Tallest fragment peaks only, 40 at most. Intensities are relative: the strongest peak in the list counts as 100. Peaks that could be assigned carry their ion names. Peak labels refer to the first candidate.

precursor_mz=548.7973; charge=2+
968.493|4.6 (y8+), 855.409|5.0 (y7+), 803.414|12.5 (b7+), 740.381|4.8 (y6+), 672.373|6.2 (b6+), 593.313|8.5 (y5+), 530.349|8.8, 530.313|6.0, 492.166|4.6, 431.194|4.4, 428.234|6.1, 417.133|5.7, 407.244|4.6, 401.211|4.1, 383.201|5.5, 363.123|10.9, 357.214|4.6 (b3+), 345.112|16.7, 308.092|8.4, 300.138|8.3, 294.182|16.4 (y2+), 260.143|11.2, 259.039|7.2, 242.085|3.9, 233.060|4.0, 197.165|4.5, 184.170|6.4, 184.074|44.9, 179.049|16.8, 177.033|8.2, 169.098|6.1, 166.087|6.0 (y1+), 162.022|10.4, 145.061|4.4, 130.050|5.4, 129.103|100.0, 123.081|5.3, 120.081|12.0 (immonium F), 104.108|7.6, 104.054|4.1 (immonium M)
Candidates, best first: {"KLDFPAMKF": 0.99}
PTMs: none
Chemical formula: C53H81N11O12S
Error: +1.2 ppm
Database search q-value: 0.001
Source protein: Lactoylglutathione lyase (Glo1, Q9CPU0)
Position in protein: 60-68
Species: Mus musculus
Neutral mass: 1095.580 Da

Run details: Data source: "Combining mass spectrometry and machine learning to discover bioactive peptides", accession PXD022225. Sample organism: Mus musculus. The sample: material: liver; strain: C57BL/KS; genotype: Lepr db/+; health: lean control; time: age 15 weeks. The peptides went into the measurement without being digested by a protease. Acquired with HCD fragmentation.